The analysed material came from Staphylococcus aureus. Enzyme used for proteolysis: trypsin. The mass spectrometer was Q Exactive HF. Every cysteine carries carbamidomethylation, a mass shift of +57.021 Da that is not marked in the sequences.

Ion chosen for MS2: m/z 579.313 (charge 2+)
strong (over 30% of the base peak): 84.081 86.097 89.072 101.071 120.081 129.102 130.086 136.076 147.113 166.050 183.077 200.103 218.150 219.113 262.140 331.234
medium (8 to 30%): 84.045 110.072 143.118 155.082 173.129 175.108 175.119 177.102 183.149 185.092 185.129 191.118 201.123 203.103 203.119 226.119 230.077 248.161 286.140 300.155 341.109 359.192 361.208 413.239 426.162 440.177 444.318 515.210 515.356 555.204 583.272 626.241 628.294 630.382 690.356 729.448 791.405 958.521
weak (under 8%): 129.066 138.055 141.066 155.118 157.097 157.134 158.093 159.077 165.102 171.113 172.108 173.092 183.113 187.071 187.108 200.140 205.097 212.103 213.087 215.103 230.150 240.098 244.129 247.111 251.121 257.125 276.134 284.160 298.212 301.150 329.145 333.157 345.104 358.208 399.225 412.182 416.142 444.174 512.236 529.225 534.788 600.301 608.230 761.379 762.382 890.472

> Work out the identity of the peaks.
84.045 Imm-Q-NH3; 84.081 Imm-K-NH3; 86.097 Imm-L/I; 101.071 Imm-Q; 129.102 y1-H2O; 130.086 y1-NH3; 147.113 y1; 172.108 a2; 183.077 b2-NH3; 200.103 b2; 200.140 y2-H2O; 201.123 y2-NH3; 218.150 y2; 230.077 internal-GGD; 240.098 b3-NH3; 257.125 b3; 286.140 internal-VDA; 298.212 internal-ALL; 300.155 internal-DAL; 329.145 internal-GGDV; 331.234 y3; 399.225 internal-VDAL; 413.239 internal-DALL; 444.318 y4; 515.356 y5; 534.788 y11-H2O²⁺; 626.241 b7-NH3; 630.382 y6; 729.448 y7; 958.521 y10

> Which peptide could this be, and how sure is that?
AQGGDVDALLAK, 0.99

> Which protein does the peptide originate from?
Alpha-amylase (malA, A0AAJ5CRW6), residues 394 to 405; the same sequence is also encoded elsewhere (other genes: 12).

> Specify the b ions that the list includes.
b2 and b3.

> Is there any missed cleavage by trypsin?
No missed cleavages.

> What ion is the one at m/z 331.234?
The signal at m/z 331.234 corresponds to y3, namely the last 3 residues (LAK), charge 1+.